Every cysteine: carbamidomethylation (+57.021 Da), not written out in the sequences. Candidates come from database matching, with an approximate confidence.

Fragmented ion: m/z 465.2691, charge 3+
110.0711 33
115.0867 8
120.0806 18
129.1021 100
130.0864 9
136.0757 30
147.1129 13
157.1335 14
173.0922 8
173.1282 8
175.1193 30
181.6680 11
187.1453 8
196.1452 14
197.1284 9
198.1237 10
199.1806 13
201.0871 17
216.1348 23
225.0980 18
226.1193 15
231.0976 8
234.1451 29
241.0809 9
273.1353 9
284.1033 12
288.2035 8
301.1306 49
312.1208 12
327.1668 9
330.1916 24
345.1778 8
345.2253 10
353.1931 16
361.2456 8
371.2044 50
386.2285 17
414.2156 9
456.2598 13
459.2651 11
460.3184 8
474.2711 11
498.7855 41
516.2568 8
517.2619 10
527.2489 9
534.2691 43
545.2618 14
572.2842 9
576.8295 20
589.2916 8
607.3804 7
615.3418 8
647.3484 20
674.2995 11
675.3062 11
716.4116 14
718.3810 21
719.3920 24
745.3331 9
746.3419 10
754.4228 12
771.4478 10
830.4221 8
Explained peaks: y1 175.1193, y6 2+ 386.2285, precursor-H2O 3+ 459.2651, y8 2+ 498.7855, y10 2+ 576.8295, y6-NH3 754.4228, y6 771.4478
Putative peptide: QLGVPQPETLRR, probability 90%
Monoisotopic mass: 1392.7837 Da | Error: +1.2 ppm | Bond coverage: 4 of 11 | Organism: Mycobacterium tuberculosis | Stretches of unproven order: Q1-L2, G3-V4, P5-Q6, P7-R11

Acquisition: The sample is from Mycobacterium tuberculosis H37Rv. Cultures induced with anhydrotetracycline 36 h, labelled with azidohomoalanine 12 h; newly synthesized proteins captured on alkyne click-chemistry resin, on-column trypsin digestion; label-free LC-MS/MS on Orbitrap Eclipse. Protease used: trypsin. Instrument: Orbitrap Eclipse.